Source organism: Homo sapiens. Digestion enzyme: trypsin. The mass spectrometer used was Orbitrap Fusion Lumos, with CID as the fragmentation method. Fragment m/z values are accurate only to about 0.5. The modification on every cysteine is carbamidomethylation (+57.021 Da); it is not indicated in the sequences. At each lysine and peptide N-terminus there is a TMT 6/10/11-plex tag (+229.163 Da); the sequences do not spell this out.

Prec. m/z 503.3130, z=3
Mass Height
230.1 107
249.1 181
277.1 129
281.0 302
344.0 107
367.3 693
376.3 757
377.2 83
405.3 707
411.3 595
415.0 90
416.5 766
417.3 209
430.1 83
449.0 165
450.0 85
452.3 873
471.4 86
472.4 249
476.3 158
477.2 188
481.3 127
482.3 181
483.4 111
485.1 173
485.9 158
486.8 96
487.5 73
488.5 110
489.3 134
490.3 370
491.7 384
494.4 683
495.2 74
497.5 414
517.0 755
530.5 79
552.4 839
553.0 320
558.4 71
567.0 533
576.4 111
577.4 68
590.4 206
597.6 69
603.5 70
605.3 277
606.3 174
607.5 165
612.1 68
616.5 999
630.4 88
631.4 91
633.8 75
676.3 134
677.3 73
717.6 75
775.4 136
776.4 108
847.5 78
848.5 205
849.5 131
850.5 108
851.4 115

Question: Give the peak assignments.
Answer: y1 +K = 376.3 | y2^2+ +K = 367.3 | y4^2+ +AV = 452.3 | b3 +NNM[+15.9949] = 605.3 | b4 +A = 676.3 | b5 +V = 775.4 | b6^2+ +K = 567.0 | precursor-18^3+ = 497.5 | y1 isotope = 377.2 | b4 isotope = 677.3

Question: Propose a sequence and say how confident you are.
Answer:
* NNM[+15.9949]AVKK, 0.95

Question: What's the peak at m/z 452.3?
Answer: At m/z 452.3: y4^2+, corresponding to the last 4 residues (AVKK), charge 2+.

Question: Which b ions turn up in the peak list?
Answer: b3, b4, b5 and b6.